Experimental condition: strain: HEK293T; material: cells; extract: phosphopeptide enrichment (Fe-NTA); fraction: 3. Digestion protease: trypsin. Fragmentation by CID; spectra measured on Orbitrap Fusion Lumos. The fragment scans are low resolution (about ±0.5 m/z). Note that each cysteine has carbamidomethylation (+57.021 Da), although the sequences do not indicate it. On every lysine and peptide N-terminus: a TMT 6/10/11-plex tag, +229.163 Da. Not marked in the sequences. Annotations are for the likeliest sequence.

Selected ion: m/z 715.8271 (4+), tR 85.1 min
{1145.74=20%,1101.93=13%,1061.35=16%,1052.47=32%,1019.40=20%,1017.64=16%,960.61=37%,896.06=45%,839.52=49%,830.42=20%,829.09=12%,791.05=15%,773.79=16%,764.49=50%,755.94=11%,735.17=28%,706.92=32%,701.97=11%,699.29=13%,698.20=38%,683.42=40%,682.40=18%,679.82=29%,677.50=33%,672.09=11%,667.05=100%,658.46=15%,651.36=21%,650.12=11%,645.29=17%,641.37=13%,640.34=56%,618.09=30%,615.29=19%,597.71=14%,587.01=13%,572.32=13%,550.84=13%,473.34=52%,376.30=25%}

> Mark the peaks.
376.30 = y1 | 473.34 = y2 | 550.84 = b8^2+ | 615.29 = b9^2+ | 640.34 = y3 | 679.82 = b10^2+ | 773.79 = b12^2+ | 830.42 = b13-18^2+ | 839.52 = b13^2+ or y20^3+ | 896.06 = b14^2+ | 960.61 = b15^2+ | 1052.47 = b17-18^2+ or y7-18 | 1061.35 = b17^2+ | 1145.74 = b19-98^2+

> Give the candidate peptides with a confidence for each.
  DHFGLEGDEESTMLEDSVS(ph)PK - 98%

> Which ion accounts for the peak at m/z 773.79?
The ion at m/z 773.79 is b12^2+, corresponding to the first 12 residues (DHFGLEGDEEST), charge 2+.

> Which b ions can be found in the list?
b8, b9, b10, b12, b14, b15 and b17.

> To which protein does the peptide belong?
Talin-1 (TLN1, Q9Y490), residues 407 to 427.

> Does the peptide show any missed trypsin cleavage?
None present.